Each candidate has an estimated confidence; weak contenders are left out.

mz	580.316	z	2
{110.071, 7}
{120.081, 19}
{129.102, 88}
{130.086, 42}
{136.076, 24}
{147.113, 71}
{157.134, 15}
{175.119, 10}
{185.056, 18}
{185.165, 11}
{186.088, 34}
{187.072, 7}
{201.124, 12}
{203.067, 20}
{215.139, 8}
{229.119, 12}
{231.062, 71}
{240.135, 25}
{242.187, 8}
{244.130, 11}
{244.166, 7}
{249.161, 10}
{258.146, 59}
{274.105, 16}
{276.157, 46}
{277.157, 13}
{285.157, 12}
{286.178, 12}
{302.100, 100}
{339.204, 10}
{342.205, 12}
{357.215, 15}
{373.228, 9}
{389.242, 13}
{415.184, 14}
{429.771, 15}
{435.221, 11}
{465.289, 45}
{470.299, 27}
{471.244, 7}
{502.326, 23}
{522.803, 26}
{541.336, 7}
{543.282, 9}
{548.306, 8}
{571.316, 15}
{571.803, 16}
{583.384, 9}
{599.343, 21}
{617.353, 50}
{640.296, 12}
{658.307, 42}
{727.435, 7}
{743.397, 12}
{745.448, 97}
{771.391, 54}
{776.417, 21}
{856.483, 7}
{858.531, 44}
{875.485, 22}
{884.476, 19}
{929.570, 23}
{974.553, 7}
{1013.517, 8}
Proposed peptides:
1) DDALKDLIEK (confident, 99%)
PTMs: none | Chemical formula: C50H86N12O19 | Matched intensity: 79% | Backbone bonds with an ion: 9 of 9 | Measured neutral mass: 1158.617 Da | Residues the ladder does not order: none
Fragment annotation: [(147.113, "y1"), (276.157, "y2"), (389.242, "y3"), (502.326, "y4"), (617.353, "y5"), (745.448, "y6"), (373.228, "y6++"), (858.531, "y7"), (429.771, "y7++"), (929.570, "y8"), (465.289, "y8++"), (522.803, "y9++"), (231.062, "b2"), (302.100, "b3"), (415.184, "b4"), (543.282, "b5"), (658.307, "b6"), (771.391, "b7"), (884.476, "b8"), (1013.517, "b9"), (129.102, "y1-H2O"), (130.086, "y1-NH3"), (258.146, "y2-H2O"), (599.343, "y5-H2O"), (727.435, "y6-H2O"), (640.296, "b6-H2O"), (203.067, "a2"), (274.105, "a3"), (743.397, "a7"), (856.483, "a8"), (571.316, "prec-H2O++"), (571.803, "prec-NH3++"), (187.072, "internal-DA"), (201.124, "internal-DL-CO"), (229.119, "internal-DL"), (242.187, "internal-LK"), (244.130, "internal-KD"), (342.205, "internal-DLI"), (357.215, "internal-LKD"), (470.299, "internal-LKDL"), (471.244, "internal-DLIE")]

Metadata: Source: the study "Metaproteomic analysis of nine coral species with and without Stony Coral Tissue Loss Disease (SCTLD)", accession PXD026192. Experimental condition: organism: Pseudodiploria strigosa; material: coral nubbin (tissue with skeleton). The peptides come from proteins digested with trypsin. MS/MS acquired on Orbitrap Fusion Lumos.